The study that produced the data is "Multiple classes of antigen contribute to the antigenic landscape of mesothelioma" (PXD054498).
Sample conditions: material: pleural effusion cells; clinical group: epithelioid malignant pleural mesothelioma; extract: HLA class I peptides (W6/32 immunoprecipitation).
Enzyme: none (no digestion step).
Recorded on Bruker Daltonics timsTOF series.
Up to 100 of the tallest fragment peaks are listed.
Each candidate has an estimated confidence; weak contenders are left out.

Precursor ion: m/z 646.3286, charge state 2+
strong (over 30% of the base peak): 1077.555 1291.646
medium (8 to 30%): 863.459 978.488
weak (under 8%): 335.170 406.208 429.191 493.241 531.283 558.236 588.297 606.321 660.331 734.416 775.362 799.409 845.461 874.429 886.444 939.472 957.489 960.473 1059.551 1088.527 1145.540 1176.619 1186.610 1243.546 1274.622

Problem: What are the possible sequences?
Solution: DVVDEKISAMGK - 99%

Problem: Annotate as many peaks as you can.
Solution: y(3) (335.17) | y(4) (406.21) | b(4) (429.19) | y(5) (493.24) | b(5) (558.24) | y(6) (606.32) | y(7) (734.42) | b(7) (799.41) | y(8)-18 (845.46) | y(8) (863.46) | b(8) (886.44) | b(9)-18 (939.47) | b(9) (957.49) | y(9)-18 (960.47) | y(9) (978.49) | y(10)-18 (1059.55) | y(10) (1077.56) | b(10) (1088.53) | b(11) (1145.54) | y(11) (1176.62) | parent (1291.65)